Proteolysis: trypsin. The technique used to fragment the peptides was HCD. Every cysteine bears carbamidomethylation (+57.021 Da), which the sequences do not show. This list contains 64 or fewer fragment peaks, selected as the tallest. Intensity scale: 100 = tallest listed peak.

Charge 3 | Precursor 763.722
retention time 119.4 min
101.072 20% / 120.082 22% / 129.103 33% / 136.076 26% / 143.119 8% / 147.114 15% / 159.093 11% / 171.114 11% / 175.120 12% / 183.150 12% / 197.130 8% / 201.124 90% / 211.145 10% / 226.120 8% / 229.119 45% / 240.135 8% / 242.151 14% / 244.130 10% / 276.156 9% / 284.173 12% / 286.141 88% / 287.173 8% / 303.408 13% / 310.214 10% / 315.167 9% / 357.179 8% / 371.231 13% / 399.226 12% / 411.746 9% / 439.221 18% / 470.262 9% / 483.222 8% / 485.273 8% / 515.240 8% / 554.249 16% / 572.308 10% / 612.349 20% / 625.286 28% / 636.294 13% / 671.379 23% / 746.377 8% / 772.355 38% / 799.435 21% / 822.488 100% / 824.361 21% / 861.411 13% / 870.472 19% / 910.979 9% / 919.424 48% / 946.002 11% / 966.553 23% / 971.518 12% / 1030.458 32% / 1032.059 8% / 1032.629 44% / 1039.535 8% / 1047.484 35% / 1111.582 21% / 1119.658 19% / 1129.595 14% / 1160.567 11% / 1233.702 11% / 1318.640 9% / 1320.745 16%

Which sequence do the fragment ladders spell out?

Precursor record: m/z 763.722 | charge 3+ | neutral mass 2288.144 Da.

The y series is read from the C-terminus and starts from water plus a proton (19.018):
y1 147.114: +128.096 = K
y2 276.156: +129.042 = E
y3 439.221: +163.065 = Y
y4 554.249: +115.028 = D
y5 625.286: +71.037 = A
y6 772.355: +147.069 = F
y7 919.424: +147.069 = F
y8 1047.484: +128.060 = Q
y9 1160.567: +113.083 = L/I
y11 1318.640: +158.073 = perhaps A + S, or G + T (order unknown)
From the last y ion up to MH+: 970.51 = unidentified residues

b series, read from the N-terminus, starting from a proton (1.007):
b? 485.273: +484.266 = unidentified residues
b? 572.308: +87.035 = S
b? 671.379: +99.071 = V
b? 799.435: +128.056 = Q
b? 870.472: +71.037 = A
b? 971.518: +101.046 = T
b? 1129.595: +158.077 = perhaps A + S, or G + T (order unknown)

Reading, N- to C-terminus: [484.266 Da]SVQAT[158.077 Da]LQFFADYEK (unresolved stretches are given as masses). L = Leu or Ile.

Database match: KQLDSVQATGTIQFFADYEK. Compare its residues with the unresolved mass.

484.266 = KQLD (calculated 484.265)
158.077 = GT (calculated 158.069)
The peptide's calculated mass is 2288.132 Da.

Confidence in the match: confident
Assigned peaks:
- y1, 147.114
- y2, 276.156
- y3, 439.221
- y4, 554.249
- y5, 625.286
- y6, 772.355
- y7, 919.424
- y8, 1047.484
- y9, 1160.567
- y11, 1318.640
- b4, 485.273
- b5, 572.308
- b6, 671.379
- b7, 799.435
- b8, 870.472
- b9, 971.518
- b11, 1129.595
- y1-18, 129.103
- y8-17, 1030.458
- y8-18^2, 515.240
- b2-17, 240.135
- b11-18, 1111.582
- int(SVQ), 315.167
- int(QLD), 357.179
- Q immonium, 101.072
- F immonium, 120.082
- Y immonium, 136.076
Probable second peptide in the scan: DLGLASGVANASNSPIPLGSLAHK (3+), giving b2 229.119, y2 284.173, b3 286.141, b4 399.226, b5 470.262, y6 612.349, y8 822.488, y10 1032.629, y11 1119.658, y12 1233.702